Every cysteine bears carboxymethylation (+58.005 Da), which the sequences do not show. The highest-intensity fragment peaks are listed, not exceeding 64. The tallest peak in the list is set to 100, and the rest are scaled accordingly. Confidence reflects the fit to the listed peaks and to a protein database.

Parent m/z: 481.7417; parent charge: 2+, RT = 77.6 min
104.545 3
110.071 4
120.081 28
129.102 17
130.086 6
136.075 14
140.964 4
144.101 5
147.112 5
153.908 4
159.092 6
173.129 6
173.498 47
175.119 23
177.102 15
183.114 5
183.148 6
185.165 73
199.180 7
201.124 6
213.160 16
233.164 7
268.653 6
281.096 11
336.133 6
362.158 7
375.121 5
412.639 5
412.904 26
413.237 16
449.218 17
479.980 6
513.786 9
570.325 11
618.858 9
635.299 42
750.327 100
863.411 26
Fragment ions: [(175.119, "y_1"), (336.133, "y_2"), (449.218, "y_3"), (635.299, "y_4"), (750.327, "y_5"), (863.411, "y_6"), (213.160, "b_2"), (185.165, "a_2"), (159.092, "W immonium")]
Likeliest peptide: VLDWICR 99%
Error: -0.3 ppm
Backbone bonds with an ion: 6 of 6
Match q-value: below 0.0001
Protein match: Phosphoenolpyruvate carboxykinase [GTP], mitochondrial (PCK2, A0A8D0XWI0)
Measured neutral mass: 961.469 Da
Residues the ladder does not order: none

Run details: organism=Sus scrofa. Recorded for this sample: material: vocal fold; treatment: decellularized. The peptides result from digestion with trypsin. Mass spectrometer: Orbitrap Fusion.